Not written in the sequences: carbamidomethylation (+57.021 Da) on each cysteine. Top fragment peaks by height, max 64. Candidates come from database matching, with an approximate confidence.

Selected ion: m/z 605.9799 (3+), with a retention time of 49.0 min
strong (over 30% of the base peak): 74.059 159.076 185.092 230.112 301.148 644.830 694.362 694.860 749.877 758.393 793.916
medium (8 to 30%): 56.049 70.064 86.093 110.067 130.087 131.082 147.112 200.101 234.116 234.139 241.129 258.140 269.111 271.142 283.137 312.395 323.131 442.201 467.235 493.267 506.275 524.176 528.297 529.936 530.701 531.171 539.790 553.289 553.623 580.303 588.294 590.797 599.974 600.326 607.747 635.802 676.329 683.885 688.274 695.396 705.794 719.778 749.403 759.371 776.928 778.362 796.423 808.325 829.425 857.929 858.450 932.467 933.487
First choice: unassigned
Neutral mass: 1814.918 Da

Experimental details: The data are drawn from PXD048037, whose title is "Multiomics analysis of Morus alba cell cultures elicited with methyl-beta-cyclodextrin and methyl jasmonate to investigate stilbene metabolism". Sample species: Morus alba. Sample details: material: suspension culture cells; extract: total protein, phenol extraction, tryptic digest. Protein cleavage by trypsin. Fragmentation was carried out by CID, with 6550 iFunnel Q-TOF LC/MS as the instrument.